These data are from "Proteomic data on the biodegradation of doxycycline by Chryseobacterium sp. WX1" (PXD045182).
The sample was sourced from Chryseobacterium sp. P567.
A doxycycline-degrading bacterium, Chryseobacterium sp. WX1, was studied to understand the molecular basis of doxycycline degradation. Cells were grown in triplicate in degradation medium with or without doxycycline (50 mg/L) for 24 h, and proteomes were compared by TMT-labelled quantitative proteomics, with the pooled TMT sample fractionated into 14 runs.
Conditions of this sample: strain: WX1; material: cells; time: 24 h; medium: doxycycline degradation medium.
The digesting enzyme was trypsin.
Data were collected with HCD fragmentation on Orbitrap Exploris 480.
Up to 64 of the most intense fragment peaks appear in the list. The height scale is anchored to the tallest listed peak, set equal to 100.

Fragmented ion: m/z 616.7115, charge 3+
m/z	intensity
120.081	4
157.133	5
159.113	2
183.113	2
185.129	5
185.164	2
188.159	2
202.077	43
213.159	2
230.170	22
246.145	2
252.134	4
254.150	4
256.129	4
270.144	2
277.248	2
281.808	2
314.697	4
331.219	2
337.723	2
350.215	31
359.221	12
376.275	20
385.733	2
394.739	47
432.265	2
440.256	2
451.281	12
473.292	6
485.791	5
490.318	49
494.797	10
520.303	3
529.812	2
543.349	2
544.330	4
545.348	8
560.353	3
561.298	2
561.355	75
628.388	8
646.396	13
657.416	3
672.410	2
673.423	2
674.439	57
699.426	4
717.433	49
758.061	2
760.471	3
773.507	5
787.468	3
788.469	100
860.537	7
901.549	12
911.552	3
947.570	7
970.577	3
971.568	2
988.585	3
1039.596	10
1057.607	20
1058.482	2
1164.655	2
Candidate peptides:
#1 [TMT6plex]-TTLTAAISSVLANK[TMT6plex] | 99%
Modifications: a TMT 6/10/11-plex tag on the N-terminus and a TMT 6/10/11-plex tag on K14
Elemental formula: C76[13C]8H148N18[15N]2O25
Monoisotopic mass: 1847.1134 Da
Bond coverage: 13 of 13
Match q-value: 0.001
Source protein: Elongation factor Tu (tuf, A0A0N0ZV85)
Position in protein: 26-39
Marked peaks: internal-AI-CO (157.133); internal-AI (185.129); internal-VL-CO (185.164); internal-VL (213.159); cleaved tag (230.170); b1 (331.219); y4 2+ (337.723); y1 (376.275); b2 (432.265); y2-NH3 (473.292); y2 (490.318); y3-NH3 (544.330); b3 (545.348); y3 (561.355); b4-H2O (628.388); b4 (646.396); y4-NH3 (657.416); y4 (674.439); b5-H2O (699.426); b5 (717.433); a6 (760.471); y5 (773.507); b6 (788.469); y6 (860.537); b7 (901.549); y7 (947.570); b8-H2O (970.577); b8 (988.585); b9-H2O (1057.607)